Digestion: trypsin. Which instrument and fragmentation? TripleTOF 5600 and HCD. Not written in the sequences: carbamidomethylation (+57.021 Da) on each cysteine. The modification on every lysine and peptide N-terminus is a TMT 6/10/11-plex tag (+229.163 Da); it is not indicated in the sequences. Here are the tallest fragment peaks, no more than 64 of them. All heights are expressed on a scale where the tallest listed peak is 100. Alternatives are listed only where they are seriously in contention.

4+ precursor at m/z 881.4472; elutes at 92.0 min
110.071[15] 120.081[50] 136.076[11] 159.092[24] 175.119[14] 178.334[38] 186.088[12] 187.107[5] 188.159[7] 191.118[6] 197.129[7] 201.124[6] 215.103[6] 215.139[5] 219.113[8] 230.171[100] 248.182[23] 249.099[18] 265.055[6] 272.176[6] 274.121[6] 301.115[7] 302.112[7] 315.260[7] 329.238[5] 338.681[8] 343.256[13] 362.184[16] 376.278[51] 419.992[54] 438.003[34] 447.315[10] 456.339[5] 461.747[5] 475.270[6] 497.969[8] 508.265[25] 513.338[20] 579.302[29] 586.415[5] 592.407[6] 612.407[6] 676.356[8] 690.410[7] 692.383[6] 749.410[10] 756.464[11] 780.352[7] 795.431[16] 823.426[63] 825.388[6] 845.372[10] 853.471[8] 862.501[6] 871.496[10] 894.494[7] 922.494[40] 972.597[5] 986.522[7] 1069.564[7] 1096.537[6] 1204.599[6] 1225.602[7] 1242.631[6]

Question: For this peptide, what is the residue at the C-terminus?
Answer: That is lysine (K).

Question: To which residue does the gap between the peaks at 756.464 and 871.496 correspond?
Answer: The spacing comes out at 115.032. That corresponds to aspartate (D), residue mass 115.027.

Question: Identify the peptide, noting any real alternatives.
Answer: YDAPFVFAEVNADVVDWIQQDDGSVHK
Match confidence: 0.99
Lower-ranked matches: none close

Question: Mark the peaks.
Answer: {"110.071": "immonium H", "120.081": "immonium F", "136.076": "immonium Y", "159.092": "immonium W", "186.088": "int. NA", "191.118": "int. FA-CO", "215.103": "int. DV", "219.113": "int. FA", "230.171": "whole tag", "301.115": "int. NAD", "376.278": "y1", "508.265": "b2", "513.338": "y2", "579.302": "b3", "612.407": "y3", "676.356": "b4", "756.464": "y5", "795.431": "a5", "823.426": "b5", "853.471": "y6-H2O", "871.496": "y6", "894.494": "a6", "922.494": "b6", "986.522": "y7", "1069.564": "b7", "1225.602": "y9-NH3", "1242.631": "y9"}

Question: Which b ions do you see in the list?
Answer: b2, b3, b4, b5, b6 and b7.

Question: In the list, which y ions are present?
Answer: y1, y2, y3, y5, y6, y7 and y9.

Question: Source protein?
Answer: Protein-glutamine gamma-glutamyltransferase 2 (TGM2, P21980), residues 388 to 414.